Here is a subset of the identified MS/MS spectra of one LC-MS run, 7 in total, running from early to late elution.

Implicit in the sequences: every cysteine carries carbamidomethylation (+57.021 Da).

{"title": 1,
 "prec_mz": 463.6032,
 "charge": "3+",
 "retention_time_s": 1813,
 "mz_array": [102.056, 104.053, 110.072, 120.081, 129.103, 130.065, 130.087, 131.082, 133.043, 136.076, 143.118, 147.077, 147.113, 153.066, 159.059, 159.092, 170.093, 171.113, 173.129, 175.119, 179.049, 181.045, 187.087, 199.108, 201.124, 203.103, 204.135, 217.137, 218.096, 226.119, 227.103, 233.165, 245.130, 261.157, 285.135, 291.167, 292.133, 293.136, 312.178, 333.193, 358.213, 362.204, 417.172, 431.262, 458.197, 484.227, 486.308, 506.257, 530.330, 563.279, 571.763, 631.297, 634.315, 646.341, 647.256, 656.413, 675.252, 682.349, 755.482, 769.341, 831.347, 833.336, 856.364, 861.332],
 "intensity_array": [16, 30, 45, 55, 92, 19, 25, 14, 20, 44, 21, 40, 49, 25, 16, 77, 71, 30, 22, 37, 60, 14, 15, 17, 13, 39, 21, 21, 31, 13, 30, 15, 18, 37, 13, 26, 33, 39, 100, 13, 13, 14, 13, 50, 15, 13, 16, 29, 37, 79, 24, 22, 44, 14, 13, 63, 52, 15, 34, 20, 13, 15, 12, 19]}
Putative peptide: KPFIIGVAGGSASGK
Certainty: very strong
Elemental formula: C63H105N17O18
Annotation:
- 129.10: y1-H2O
- 563.28: y7
- 656.41: b6
- 120.08: F immonium
- 147.11: y1
- 634.32: y8
- 755.48: b7
- 506.26: y6
- 291.17: y3
- 130.09: y1-NH3
- 204.14: y2
- 486.31: b4
- 362.20: y4
- 358.21: internal PFI
Further peaks fit a co-eluting peptide: DRADCGWVGINK (3+), giving y2 261.16, y4 431.26, b4 458.20, y5 530.33, b6 675.25, b7 861.33

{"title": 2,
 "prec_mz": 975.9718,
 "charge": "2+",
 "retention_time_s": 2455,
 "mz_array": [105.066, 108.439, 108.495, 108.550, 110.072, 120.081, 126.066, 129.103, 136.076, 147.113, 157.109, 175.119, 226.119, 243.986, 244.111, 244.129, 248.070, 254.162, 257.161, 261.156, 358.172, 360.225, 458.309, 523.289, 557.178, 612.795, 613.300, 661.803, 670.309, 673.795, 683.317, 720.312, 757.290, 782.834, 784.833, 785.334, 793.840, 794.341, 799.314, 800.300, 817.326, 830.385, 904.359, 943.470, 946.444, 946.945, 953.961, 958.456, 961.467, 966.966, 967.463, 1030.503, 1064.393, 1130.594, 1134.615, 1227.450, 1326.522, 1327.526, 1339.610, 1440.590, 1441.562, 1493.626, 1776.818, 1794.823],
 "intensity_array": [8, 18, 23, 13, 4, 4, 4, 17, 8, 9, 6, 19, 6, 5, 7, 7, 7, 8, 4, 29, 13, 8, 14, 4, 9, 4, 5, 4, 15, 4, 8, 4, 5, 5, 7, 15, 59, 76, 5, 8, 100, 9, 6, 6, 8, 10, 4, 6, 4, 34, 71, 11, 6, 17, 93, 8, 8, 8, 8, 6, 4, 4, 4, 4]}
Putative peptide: RPSSNCDPYSVTEAIVR
Certainty: strong
Elemental formula: C81H131N25O29S
Annotation:
- 817.33: b7
- 1134.62: y10
- 967.46: prec-NH3^2+
- 966.97: prec-H2O^2+
- 175.12: y1
- 458.31: y4
- 830.39: b15-H2O^2+
- 254.16: b2
- 800.30: b7-NH3
- 136.08: Y immonium
- 157.11: y1-H2O
- 799.31: b7-H2O
- 782.83: b14^2+
- 1776.82: b16
- 1493.63: b13
- 1794.82: y16
- 673.80: b12-H2O^2+
- 257.16: y2-NH3

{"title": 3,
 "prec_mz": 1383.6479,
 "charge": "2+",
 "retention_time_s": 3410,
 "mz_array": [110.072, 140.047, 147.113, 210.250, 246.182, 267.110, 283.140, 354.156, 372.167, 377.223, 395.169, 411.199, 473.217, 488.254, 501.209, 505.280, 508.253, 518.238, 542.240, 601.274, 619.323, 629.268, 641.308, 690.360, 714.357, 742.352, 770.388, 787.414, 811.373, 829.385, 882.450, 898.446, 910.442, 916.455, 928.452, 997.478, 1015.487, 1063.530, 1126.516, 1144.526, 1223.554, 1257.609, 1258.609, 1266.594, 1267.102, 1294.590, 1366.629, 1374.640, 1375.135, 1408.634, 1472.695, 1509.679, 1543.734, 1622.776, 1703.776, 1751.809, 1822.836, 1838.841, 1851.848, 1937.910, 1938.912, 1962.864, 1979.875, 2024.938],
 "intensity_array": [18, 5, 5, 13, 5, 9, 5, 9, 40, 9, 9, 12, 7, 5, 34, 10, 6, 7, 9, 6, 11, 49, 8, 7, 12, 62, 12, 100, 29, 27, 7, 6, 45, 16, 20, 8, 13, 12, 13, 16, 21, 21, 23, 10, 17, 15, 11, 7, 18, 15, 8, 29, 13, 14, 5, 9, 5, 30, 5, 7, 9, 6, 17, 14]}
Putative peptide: AYHEQLSVSEITNACFEPANQMVK
Certainty: very strong
Elemental formula: C119H184N32O40S2
Annotation:
- 787.41: y7
- 742.35: b6
- 629.27: b5
- 910.44: b8-H2O
- 372.17: b3
- 501.21: b4
- 1838.84: y16
- 1509.68: y13
- 811.37: b7-H2O
- 829.39: b7
- 1258.61: b11 M+1
- 1223.55: y10
- 1257.61: b11
- 928.45: b8
- 110.07: H immonium
- 1375.14: prec-NH3^2+
- 1979.88: b17
- 1267.10: y22^2+ M+1
- 916.46: y8
- 1144.53: b10
- 1294.59: y11
- 1408.63: y12
- 1622.78: y14
- 2024.94: y18
- 1543.73: b14
- 1015.49: b9
- 1126.52: b10-H2O
- 770.39: y7-NH3
- 1063.53: y9
- 411.20: internal PANQ
- 714.36: a6
- 619.32: y5
- 505.28: y4
- 1266.59: y22^2+
- 1938.91: y17 M+1
- 542.24: internal PANQM
- 395.17: internal HEQ
- 1751.81: y15
- 377.22: y3
- 267.11: internal HE
- 354.16: b3-H2O
- 641.31: internal PANQMV
- 1472.70: b13
- 997.48: b9-H2O
- 473.22: a4
- 1374.64: prec-H2O^2+
- 690.36: y6
- 1937.91: y17
- 898.45: y8-H2O
- 508.25: internal HEQL
- 601.27: a5
- 1962.86: b17-NH3
- 283.14: internal PAN
- 1703.78: b15
- 246.18: y2
- 488.25: y4-NH3
- 147.11: y1

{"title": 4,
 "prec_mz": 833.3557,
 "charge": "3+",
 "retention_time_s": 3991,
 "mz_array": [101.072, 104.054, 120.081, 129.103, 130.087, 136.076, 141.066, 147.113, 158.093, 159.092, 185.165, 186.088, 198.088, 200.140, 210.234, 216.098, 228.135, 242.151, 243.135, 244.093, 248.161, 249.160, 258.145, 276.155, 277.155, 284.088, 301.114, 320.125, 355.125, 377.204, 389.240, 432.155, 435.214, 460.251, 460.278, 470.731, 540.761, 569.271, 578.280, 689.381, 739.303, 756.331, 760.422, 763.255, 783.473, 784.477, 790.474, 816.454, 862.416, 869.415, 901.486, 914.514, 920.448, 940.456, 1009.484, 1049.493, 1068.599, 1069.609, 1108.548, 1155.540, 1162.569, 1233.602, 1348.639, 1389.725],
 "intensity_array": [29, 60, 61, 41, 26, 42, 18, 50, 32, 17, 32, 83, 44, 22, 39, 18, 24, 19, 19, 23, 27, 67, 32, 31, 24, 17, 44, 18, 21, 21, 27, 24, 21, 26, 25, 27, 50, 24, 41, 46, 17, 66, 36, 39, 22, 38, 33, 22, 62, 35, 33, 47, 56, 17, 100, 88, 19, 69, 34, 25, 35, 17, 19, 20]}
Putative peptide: NADMSEDMQQDAIECATQAIEK
Certainty: very strong
Elemental formula: C98H160N28O42S3
Annotation:
- 1049.49: y9
- 186.09: b2
- 104.05: M immonium
- 920.45: y8
- 147.11: y1
- 689.38: y6
- 301.11: b3
- 129.10: y1-H2O
- 763.26: b7
- 760.42: y7
- 1162.57: y10
- 258.15: y2-H2O
- 158.09: a2
- 276.16: y2
- 101.07: Q immonium
- 389.24: y3
- 130.09: y1-NH3
- 460.28: y4
- 432.16: b4
- 1348.64: y12
- 284.09: b3-NH3
- 1233.60: y11

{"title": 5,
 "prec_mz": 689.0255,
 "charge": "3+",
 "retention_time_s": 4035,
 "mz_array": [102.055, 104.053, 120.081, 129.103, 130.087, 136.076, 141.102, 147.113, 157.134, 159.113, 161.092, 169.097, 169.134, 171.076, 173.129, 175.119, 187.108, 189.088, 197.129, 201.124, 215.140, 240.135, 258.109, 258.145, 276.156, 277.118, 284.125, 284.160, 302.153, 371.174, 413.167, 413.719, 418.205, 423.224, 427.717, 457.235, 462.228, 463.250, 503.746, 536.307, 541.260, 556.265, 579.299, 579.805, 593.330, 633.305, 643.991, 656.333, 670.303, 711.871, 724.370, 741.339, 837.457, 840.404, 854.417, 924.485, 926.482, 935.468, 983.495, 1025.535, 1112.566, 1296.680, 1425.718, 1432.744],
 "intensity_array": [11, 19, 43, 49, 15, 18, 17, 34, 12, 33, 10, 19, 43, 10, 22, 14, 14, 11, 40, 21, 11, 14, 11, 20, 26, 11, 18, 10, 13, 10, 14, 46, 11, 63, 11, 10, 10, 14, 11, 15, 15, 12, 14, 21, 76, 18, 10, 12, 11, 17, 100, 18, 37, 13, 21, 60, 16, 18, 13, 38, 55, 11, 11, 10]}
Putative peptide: VPADEKEALATSLM(ox)GIFEK
Certainty: strong
Runners-up: VP(ox)ADEKEALATSLMGIFEK (very weak)
Elemental formula: C91H149N21O31S
Annotation for the leading candidate:
- 593.33: y5
- 423.22: y3
- 1112.57: y10
- 129.10: y1-H2O
- 120.08: F immonium
- 169.13: a2
- 197.13: b2
- 147.11: y1
- 276.16: y2
- 258.15: y2-H2O
- 104.05: M immonium
- 284.13: internal PAD
- 130.09: y1-NH3
- 536.31: y4
- 541.26: internal PADEK
- 413.17: internal PADE
- 983.50: y18^2+
- 840.40: b8
- 102.06: E immonium
- 1425.72: y13
- 1296.68: y12
- 670.30: internal PADEKE
- 462.23: y8-NH3^2+

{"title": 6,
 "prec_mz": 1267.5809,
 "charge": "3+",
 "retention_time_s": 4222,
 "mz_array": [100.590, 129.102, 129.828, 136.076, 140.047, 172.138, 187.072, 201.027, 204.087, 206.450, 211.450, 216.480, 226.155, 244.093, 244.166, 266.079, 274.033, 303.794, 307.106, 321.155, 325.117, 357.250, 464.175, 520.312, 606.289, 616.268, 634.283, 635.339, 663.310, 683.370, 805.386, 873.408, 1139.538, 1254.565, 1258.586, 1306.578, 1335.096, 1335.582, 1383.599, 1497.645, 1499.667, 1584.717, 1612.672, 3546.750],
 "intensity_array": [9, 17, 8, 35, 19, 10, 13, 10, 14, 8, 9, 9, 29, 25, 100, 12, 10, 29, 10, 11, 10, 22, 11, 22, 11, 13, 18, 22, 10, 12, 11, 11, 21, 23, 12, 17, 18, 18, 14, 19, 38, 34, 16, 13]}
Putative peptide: DAGYGGLGLSIEGPSKAEINCVDNEDGTCSVDYLPK
Certainty: strong
Elemental formula: C160H250N42O61S2
Annotation:
- 244.17: y2
- 136.08: Y immonium
- 226.16: y2-H2O
- 244.09: b3
- 1254.57: y11
- 635.34: y5
- 520.31: y4
- 357.25: y3
- 1139.54: y10
- 1497.65: y13
- 634.28: b7
- 129.10: y1-H2O
- 1612.67: y14
- 1383.60: y12
- 187.07: b2
- 616.27: b7-H2O
- 464.18: b5
- 606.29: a7
- 873.41: b10-H2O

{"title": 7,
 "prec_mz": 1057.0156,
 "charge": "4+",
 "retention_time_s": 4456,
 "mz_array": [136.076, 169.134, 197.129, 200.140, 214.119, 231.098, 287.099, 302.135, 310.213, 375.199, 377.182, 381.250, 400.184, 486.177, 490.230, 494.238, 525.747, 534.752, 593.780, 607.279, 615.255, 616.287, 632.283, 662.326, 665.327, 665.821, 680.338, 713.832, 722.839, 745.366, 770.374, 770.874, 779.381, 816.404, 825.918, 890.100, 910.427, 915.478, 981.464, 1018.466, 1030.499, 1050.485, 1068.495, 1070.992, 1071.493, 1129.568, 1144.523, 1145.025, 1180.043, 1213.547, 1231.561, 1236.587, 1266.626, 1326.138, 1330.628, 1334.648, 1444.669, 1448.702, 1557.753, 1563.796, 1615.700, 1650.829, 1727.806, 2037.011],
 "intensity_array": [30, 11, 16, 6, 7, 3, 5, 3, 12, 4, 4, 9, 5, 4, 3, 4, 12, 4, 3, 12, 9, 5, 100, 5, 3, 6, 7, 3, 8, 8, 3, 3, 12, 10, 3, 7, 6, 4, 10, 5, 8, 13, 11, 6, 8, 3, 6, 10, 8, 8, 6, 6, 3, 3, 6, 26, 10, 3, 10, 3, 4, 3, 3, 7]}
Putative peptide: IDHQSVTEASYVNIPVIAFCNTDSPLSHVDVAIPCNNK
Certainty: very strong
Elemental formula: C183H286N50O61S2
Annotation:
- 632.28: y5
- 136.08: Y immonium
- 1334.65: y24^2+
- 197.13: internal PV
- 1050.49: b10-H2O
- 525.75: b10-H2O^2+
- 607.28: b11-H2O^2+
- 779.38: b14^2+
- 310.21: internal IPV
- 169.13: internal PV-CO
- 1068.50: b10
- 1557.75: b14
- 1444.67: b13
- 816.40: y7
- 981.46: b9
- 1145.03: y20^2+ M+1
- 615.26: y5-NH3
- 381.25: internal PVIA
- 722.84: b13^2+
- 1180.04: y21^2+
- 1213.55: b11-H2O
- 745.37: y6
- 1071.49: y19^2+ M+1
- 1030.50: y9
- 680.34: b6
- 890.10: y24^3+
- 214.12: internal VN
- 1330.63: b12
- 665.82: b12^2+
- 1231.56: b11
- 1144.52: y20^2+
- 910.43: b8
- 1236.59: y22^2+
- 1070.99: y19^2+
- 662.33: b6-H2O
- 616.29: b11^2+
- 377.18: internal YVN
- 494.24: b4
- 915.48: y8
- 375.20: y3
- 534.75: b10^2+
- 486.18: internal PCNN
- 231.10: internal TE
- 713.83: b13-H2O^2+
- 1326.14: y24-NH3^2+
- 1129.57: y10
- 770.87: b14-NH3^2+
- 1650.83: y15
- 825.92: y15^2+
- 1266.63: y11
- 1563.80: y14
- 302.14: internal TEA
- 770.37: b14-H2O^2+

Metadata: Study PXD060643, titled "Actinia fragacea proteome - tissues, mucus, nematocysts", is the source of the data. The analysed material came from Actinia fragacea. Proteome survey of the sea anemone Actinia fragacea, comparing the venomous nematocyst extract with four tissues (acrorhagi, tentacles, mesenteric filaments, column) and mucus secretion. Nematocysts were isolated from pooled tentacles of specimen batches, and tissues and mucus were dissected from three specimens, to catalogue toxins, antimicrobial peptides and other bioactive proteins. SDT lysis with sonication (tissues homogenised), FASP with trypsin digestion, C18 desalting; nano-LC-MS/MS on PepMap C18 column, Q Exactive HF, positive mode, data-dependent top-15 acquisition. Conditions of this sample: extract: SDT buffer protein extract, trypsin digest. The proteins underwent trypsin digestion. Instrument and fragmentation method: Q Exactive HF, HCD.